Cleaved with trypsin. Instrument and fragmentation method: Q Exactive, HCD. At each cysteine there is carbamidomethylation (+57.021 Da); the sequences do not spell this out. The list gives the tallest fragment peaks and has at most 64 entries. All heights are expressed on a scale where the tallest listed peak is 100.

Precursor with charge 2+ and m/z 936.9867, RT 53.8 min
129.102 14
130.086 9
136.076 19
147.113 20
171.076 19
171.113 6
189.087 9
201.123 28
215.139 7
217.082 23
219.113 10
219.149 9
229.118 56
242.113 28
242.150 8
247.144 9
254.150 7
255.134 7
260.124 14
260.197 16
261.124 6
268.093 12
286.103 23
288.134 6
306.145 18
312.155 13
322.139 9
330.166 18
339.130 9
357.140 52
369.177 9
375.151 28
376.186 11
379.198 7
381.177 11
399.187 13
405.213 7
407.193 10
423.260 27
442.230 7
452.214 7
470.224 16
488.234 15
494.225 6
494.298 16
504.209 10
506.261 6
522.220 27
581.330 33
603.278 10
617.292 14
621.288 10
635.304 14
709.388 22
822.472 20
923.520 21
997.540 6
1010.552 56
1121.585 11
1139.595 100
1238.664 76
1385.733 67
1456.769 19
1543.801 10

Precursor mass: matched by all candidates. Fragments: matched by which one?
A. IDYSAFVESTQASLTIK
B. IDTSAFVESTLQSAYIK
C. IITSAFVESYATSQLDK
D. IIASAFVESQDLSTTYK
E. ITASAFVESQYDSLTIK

Best fit: B
How many b and y ions match? 3 for A, 18 for B, 1 for C, 1 for D and 3 for E.

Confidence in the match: 99%
Annotated peaks: y1 at 147.11, y2 at 260.20, y3 at 423.26, y4 at 494.30, y5 at 581.33, y6 at 709.39, y7 at 822.47, y8 at 923.52, y9 at 1010.55, y10 at 1139.60, y11 at 1238.66, y12 at 1385.73, y13 at 1456.77, y14 at 1543.80, b2 at 229.12, b3 at 330.17, b5 at 488.23, b6 at 635.30, y1-H2O at 129.10, y1-NH3 at 130.09, y10-H2O at 1121.59, b3-H2O at 312.16, b4-H2O at 399.19, b5-H2O at 470.22, b6-H2O at 617.29, a2 at 201.12, internal-TS-H2O at 171.08, internal-TS at 189.09, internal-TL at 215.14, internal-DT at 217.08, internal-AF at 219.11, internal-FV-CO at 219.15, internal-TSA-H2O at 242.11, internal-LQ at 242.15, internal-FV at 247.14, internal-TSA at 260.12, internal-SAF-H2O at 288.13, internal-SAF at 306.15, internal-SAY at 322.14, internal-DTSA at 375.15, internal-FVE at 376.19, internal-SAFV at 405.21, internal-TSAF at 407.19, imm(Y) at 136.08